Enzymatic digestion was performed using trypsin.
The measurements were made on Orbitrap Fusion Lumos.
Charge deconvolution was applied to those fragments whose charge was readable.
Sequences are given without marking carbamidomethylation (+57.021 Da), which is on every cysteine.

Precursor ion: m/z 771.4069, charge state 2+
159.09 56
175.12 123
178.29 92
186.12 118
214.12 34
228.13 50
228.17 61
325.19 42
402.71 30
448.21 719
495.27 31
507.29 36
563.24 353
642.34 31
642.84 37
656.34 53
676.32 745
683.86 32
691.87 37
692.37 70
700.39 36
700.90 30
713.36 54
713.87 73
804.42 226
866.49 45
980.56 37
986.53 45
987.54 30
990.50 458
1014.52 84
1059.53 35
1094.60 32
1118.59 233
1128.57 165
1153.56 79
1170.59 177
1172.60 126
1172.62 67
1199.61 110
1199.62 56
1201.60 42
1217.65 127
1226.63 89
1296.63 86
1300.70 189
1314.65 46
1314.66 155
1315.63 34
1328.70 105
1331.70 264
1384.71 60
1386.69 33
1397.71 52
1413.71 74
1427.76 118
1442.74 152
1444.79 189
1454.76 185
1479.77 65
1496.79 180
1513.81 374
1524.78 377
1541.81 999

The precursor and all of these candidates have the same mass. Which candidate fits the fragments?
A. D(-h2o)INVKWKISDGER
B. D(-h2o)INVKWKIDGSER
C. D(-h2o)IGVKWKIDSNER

Candidate B, D(-h2o)INVKWKIDGSER.

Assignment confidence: 90%
Peak assignments: 1541.81 -> prec; 676.32 -> y(6); 448.21 -> y(4); 990.50 -> y(8); 563.24 -> y(5); 1331.70 -> y(11); 1118.59 -> y(9); 804.42 -> y(7); 1444.79 -> y(12); 1217.65 -> y(10); 175.12 -> y(1); 186.12 -> int. NV-28; 1427.76 -> y(12)-17; 228.17 -> int. VK; 159.09 -> imm. W; 228.13 -> int. IN; 866.49 -> b(7); 214.12 -> int. NV; 1094.60 -> b(9); 402.71 -> y(7)^2